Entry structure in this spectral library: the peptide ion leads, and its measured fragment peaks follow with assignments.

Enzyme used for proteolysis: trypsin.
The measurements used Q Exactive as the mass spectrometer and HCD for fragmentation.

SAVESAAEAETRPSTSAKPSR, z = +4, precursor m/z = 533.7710
874.423 [100]
694.369 [88] "y13++"
437.714 [70]
706.330 [63]
758.889 [60] "y14++"
794.409 [54] "y15++"
159.077 [41] "b2"
518.269 [41]
272.172 [40]
729.379 [38]
356.188 [37]
458.274 [33]
658.850 [33] "y12++"
873.441 [33] "y17++"
777.368 [32]
660.345 [28]
529.942 [28] "y15+++"
619.643 [27]
265.118 [26]
201.123 [26]
582.632 [25] "y17+++"
826.452 [24]
829.929 [24] "y16++"
594.331 [24] "y11++"
229.119 [21]
711.366 [21]
610.320 [20]
305.663 [20]
293.113 [20]
647.315 [19]
773.426 [18]
553.621 [17] "y16+++"
628.330 [14]
258.145 [14] "b3"
217.082 [13]
175.119 [13] "y1"
431.236 [12]
347.183 [12]
649.311 [12]
359.202 [11] "y3"
185.092 [11]
270.109 [11]
201.087 [10]
527.282 [10]
849.410 [10]
213.123 [10]
169.098 [10]
625.647 [10] "y18+++"
189.087 [9]
558.263 [9]
199.071 [9]
230.113 [9] "internal SAA"
937.967 [8] "y18++"
589.307 [8]
341.145 [8]
226.119 [8]
474.278 [8]
506.263 [8] "y14+++"
479.224 [7]
930.496 [7] "y9"
159.091 [7]
693.360 [7]
360.200 [7]
242.150 [7]
387.216 [7]
644.345 [7]
401.168 [7] "internal AEAE"
750.384 [7] "y14-NH3++"
685.355 [6]
954.479 [6]
303.134 [6]
313.151 [6]
324.160 [6]
333.184 [6]
224.103 [6]
342.189 [6]
463.247 [6] "y13+++"
500.258 [6]
613.637 [6]
423.739 [6]
748.371 [6]
376.150 [5]
229.640 [5]
658.670 [5] "y19+++"
272.124 [5] "internal AAE"
297.154 [5]
316.150 [5] "internal VES"
171.077 [5]
500.927 [5]
764.367 [5]
204.134 [5]
413.726 [5]
406.194 [5]
369.179 [5] "b4-H2O"
173.092 [5]
751.355 [5]
359.158 [4] "internal ESAA"
638.317 [3]
749.886 [3] "y14-H2O++"
334.174 [3]
Estimated confidence: confident, 99%

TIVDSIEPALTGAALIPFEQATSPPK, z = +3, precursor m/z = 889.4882
1101.558 [100] "y10"
551.283 [24] "y10++"
341.218 [20] "y3"
187.144 [20] "a2"
215.139 [19] "b2"
590.317 [18]
1119.636 [15]
634.841 [14]
201.087 [14]
1214.641 [13] "y11"
1062.594 [12]
939.560 [10]
1334.740 [9]
1183.665 [9]
937.531 [9]
1119.134 [9]
582.324 [8] "y6-H2O"
695.410 [8]
758.393 [8] "b7"
405.090 [7]
228.134 [7]
611.341 [7] "b6-H2O"
1339.710 [6] "b14"
670.359 [6]
824.437 [6]
1333.737 [6]
1144.621 [6]
1327.725 [6] "y12"
1019.577 [5]
1008.533 [5]
761.344 [5]
536.131 [5]
857.437 [5] "y8"
711.365 [5] "y7-NH3"
926.482 [5] "b9"
1233.201 [5]
938.046 [5]
314.208 [5] "b3"
743.335 [5]
1183.168 [4]
1121.620 [4]
300.155 [4]
1039.566 [4] "b10"
599.322 [4]
740.382 [4] "b7-H2O"
845.492 [4]
808.496 [4]
629.351 [4] "b6"
1019.079 [4]
787.420 [4]
635.199 [4]
1207.623 [4]
428.251 [4] "y4"
1004.502 [4] "y9"
607.825 [4] "y11++"
1125.580 [4]
516.267 [4] "b5"
1371.573 [4]
725.337 [3]
728.386 [3]
511.287 [3] "y5-H2O"
498.256 [3] "b5-H2O"
561.809 [3]
716.384 [3]
244.166 [3] "y2"
686.286 [3]
561.315 [3]
429.232 [3] "b4"
1010.590 [3]
1268.677 [3] "b13"
204.134 [3]
902.025 [3]
886.488 [3]
541.297 [3]
1342.732 [3]
1073.584 [3]
1139.607 [3]
414.236 [3]
593.329 [3]
217.133 [3] "internal PF-CO"
502.230 [3] "internal PFEQ"
1174.657 [3]
1062.098 [3]
1398.764 [3] "y13"
504.772 [3]
1050.564 [3]
1321.701 [3] "b14-H2O"
445.277 [3]
1054.543 [3]
1097.629 [3]
596.301 [3]
301.152 [3] "internal QAT"
374.172 [2] "internal PFE"
1393.687 [2]
520.288 [2]
1049.552 [2]
200.139 [2]
1232.708 [2]
1138.620 [2]
245.128 [2] "internal PF"
Estimated confidence: fairly confident, 90%

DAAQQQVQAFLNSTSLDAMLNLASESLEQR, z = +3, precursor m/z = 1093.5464
919.448 [100] "y8"
848.411 [99] "y7"
1146.576 [86] "y10"
1259.660 [52] "y11"
632.337 [51] "y5"
627.298 [46]
741.353 [45] "b7"
1129.550 [42] "y10-NH3"
303.177 [39] "y2"
940.448 [38] "b9"
1377.668 [37]
432.221 [36] "y3"
1032.534 [35] "y9"
1087.517 [33] "b10"
1448.697 [29]
761.380 [29] "y6"
1390.701 [28] "y12"
740.381 [28]
894.456 [26]
673.328 [26]
514.226 [25] "b5"
642.284 [24] "b6"
1393.710 [24]
1016.464 [23]
1200.598 [23] "b11"
869.412 [22] "b8"
1576.761 [21] "y14"
1276.616 [21]
1041.526 [21]
811.419 [20]
545.307 [19] "y4"
1672.913 [18]
1461.740 [17] "y13"
978.465 [16]
887.421 [15]
1671.926 [14]
258.108 [14] "b3"
1561.788 [14]
724.326 [13] "b7-NH3"
1690.839 [13]
386.166 [13] "b4"
616.306 [13]
427.220 [13]
923.427 [13] "b9-NH3"
498.259 [13]
272.172 [12]
901.442 [12] "y8-H2O"
228.134 [11] "internal QV"
772.396 [11]
676.331 [11]
830.401 [11] "y7-H2O"
400.230 [11]
912.469 [10]
1242.632 [10] "y11-NH3"
1070.494 [10] "b10-NH3"
922.436 [10] "b9-H2O"
1776.883 [9] "y16"
1314.646 [9] "b12"
945.461 [9]
1077.516 [9]
401.140 [9]
843.447 [9]
852.386 [9] "b8-NH3"
257.125 [9] "internal QQ"
1160.565 [8]
949.459 [8]
1416.672 [8]
625.258 [8] "b6-NH3"
1761.872 [8]
1183.586 [8]
1273.650 [7]
1559.757 [7]
613.336 [7]
1421.712 [7]
731.359 [7]
802.401 [7]
1085.533 [7]
1172.616 [7]
1420.716 [7]
1046.524 [7]
1689.852 [7] "y15"
851.406 [7] "b8-H2O"
933.438 [7]
1492.749 [7]
1170.525 [7]
754.390 [7]
1150.558 [7]
685.328 [7]
1224.630 [7]
878.423 [7]
1169.523 [7]
1777.864 [6]
298.176 [6]
599.307 [6]
1128.560 [6] "y10-H2O"
1430.682 [6]
547.289 [6]
1401.687 [6] "b13"
1269.616 [6]
784.383 [6]
Estimated confidence: fairly confident, 90%

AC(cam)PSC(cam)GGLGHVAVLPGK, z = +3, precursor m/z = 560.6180
301.187 [100] "y3"
724.888 [64] "y15++"
232.075 [46] "b2"
120.081 [37]
483.595 [37] "y15+++"
215.049 [36]
1148.589 [35]
703.339 [33]
588.311 [31]
204.080 [29] "a2"
892.416 [28]
474.231 [26]
691.365 [25]
129.103 [24] "y1-H2O"
414.271 [22] "y4"
175.119 [21]
201.123 [20]
143.118 [20]
676.363 [19] "y14++"
764.445 [19]
806.368 [18]
1035.504 [18]
632.847 [16] "y13++"
244.093 [16]
147.113 [15] "y1"
204.134 [15] "y2"
850.406 [15]
187.144 [15]
584.380 [14] "y6"
935.490 [14]
904.509 [14]
229.118 [13]
925.463 [13]
468.723 [12]
842.475 [12]
658.355 [12]
950.454 [12]
157.134 [11]
155.082 [11]
877.532 [11] "y9"
537.271 [11]
518.248 [11]
383.670 [10]
185.129 [10]
159.113 [10]
838.425 [9]
503.239 [9]
186.087 [9]
645.281 [9]
133.043 [9] "immonium C(cam)"
216.098 [9]
136.076 [9]
726.365 [9]
283.177 [8] "y3-H2O"
1006.532 [8]
502.744 [8]
551.766 [8]
187.108 [8] "y2-NH3"
766.329 [8]
207.113 [8]
936.439 [8]
215.139 [8]
862.441 [8]
865.397 [8]
157.097 [8]
223.108 [8]
185.092 [8]
476.259 [8]
185.165 [7]
482.242 [7]
130.086 [7] "y1-NH3"
217.134 [7]
903.507 [7]
127.086 [7]
458.718 [7]
871.488 [6]
860.434 [6]
141.066 [6]
431.720 [6]
683.445 [6] "y7"
263.103 [6]
288.203 [6]
1051.531 [6]
228.134 [6] "internal GGL"
531.282 [6]
518.758 [6]
173.092 [6]
235.108 [6]
382.726 [5]
771.430 [5]
616.356 [5]
171.113 [5]
388.196 [5]
327.112 [5]
276.167 [5]
551.263 [5]
807.383 [5]
577.344 [5]
439.265 [5] "y9++"
689.345 [5]
Estimated confidence: confident, 99%

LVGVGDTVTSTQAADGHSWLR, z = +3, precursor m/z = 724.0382
185.165 [100] "a2"
979.472 [53] "y19++"
901.429 [50] "y17++"
213.160 [48] "b2"
270.181 [47] "b3"
745.384 [46]
715.345 [41] "y13++"
518.257 [35]
1012.495 [32] "y9"
755.392 [31] "y6"
286.176 [30]
941.459 [30] "y8"
274.187 [28]
1429.683 [27] "y13"
175.119 [27] "y1"
1048.468 [25]
729.355 [24]
815.401 [23] "y15++"
341.255 [23]
631.343 [20]
1328.631 [20] "y12"
870.422 [20] "y7"
543.292 [19]
958.494 [18]
858.395 [18]
355.161 [18]
951.466 [17] "y18++ M+1"
173.092 [17]
1146.573 [17]
1241.603 [17] "y11"
221.092 [16]
756.374 [16]
764.880 [16] "y14++"
1140.552 [15] "y10"
201.124 [14] "internal TV"
664.820 [14] "y12++"
561.319 [14] "y4"
226.119 [13]
173.128 [12] "internal TV-CO"
159.092 [12] "immonium W"
157.134 [12]
274.103 [12] "internal GDT"
892.424 [11] "y17-H2O++"
403.230 [11]
157.097 [11] "internal VG"
641.823 [10]
970.462 [10] "y19-H2O++"
728.361 [10]
650.322 [10]
641.324 [10]
1221.542 [10]
919.434 [9]
950.963 [9] "y18++"
918.418 [9]
1220.537 [9]
698.371 [9] "y5"
647.314 [9]
621.309 [9] "y11++"
578.243 [8]
1060.544 [8]
943.449 [8]
1059.542 [8]
1161.556 [8]
466.228 [8]
872.919 [8] "y16++"
329.145 [8] "internal GVGD"
445.717 [8]
288.203 [8] "y2"
763.397 [7]
612.300 [7] "y11-H2O++"
714.861 [7]
474.283 [7] "y3"
214.119 [7] "internal GVG"
646.811 [7]
200.139 [7]
430.192 [7]
511.249 [7]
416.216 [7]
986.495 [7]
707.331 [7]
718.370 [7]
814.396 [6]
1005.470 [6]
244.092 [6] "internal ADG"
228.134 [6]
907.415 [6]
844.452 [6]
646.311 [6]
936.955 [6]
1055.542 [6]
757.362 [6]
800.380 [6]
185.130 [6]
216.098 [6]
529.257 [6]
193.097 [6]
1029.491 [5]
159.077 [5]
987.477 [5]
733.881 [5]
Estimated confidence: confident, 99%